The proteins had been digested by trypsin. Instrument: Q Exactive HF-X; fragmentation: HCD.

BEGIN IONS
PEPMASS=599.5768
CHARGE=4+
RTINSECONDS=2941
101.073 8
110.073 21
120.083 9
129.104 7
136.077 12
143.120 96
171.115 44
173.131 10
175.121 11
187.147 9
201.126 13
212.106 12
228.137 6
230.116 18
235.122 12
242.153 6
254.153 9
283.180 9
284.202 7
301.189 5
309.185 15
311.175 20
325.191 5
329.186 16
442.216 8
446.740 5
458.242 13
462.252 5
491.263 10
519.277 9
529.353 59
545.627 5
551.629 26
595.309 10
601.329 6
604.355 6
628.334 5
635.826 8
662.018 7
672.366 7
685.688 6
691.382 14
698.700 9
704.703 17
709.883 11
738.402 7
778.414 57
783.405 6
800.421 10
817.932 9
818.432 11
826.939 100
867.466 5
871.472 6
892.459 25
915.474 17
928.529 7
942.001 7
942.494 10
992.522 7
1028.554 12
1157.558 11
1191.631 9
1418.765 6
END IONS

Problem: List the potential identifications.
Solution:
* GIIGATVMPHNLYLHSSISQTR (firm)

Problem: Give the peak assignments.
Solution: 175.121 is y1, 491.263 is y4, 604.355 is y5, 691.382 is y6, 778.414 is y7, 915.474 is y8, 458.242 is y8++, 1028.554 is y9, 1191.631 is y10, 1418.765 is y12, 709.883 is y12++, 519.277 is y13+++, 826.939 is y14++, 551.629 is y14+++, 892.459 is y15++, 595.309 is y15+++, 942.001 is y16++, 628.334 is y16+++, 992.522 is y17++, 662.018 is y17+++, 704.703 is y19+++, 171.115 is b2, 284.202 is b3, 817.932 is y14-H2O++, 818.432 is y14-NH3++, 143.120 is a2, 173.131 is int TV-CO, 201.126 is int TV, 212.106 is int QT-H2O, 228.137 is int NL, 230.116 is int QT, 235.122 is int PH, 242.153 is int IGA, 311.175 is int ISQ-H2O, 329.186 is int ISQ, 462.252 is int PHNL, 738.402 is int PHNLYL, 101.073 is Imm-Q, 110.073 is Imm-H, 136.077 is Imm-Y

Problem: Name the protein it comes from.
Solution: Divalent metal cation transporter MntH (mntH, A0AB35FXP4, Leuconostoc gelidum), residues 233 to 254 (shared; other genes: 1).

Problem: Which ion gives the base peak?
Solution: m/z 826.939: y14++, the last 14 residues (PHNLYLHSSISQTR), charge 2+.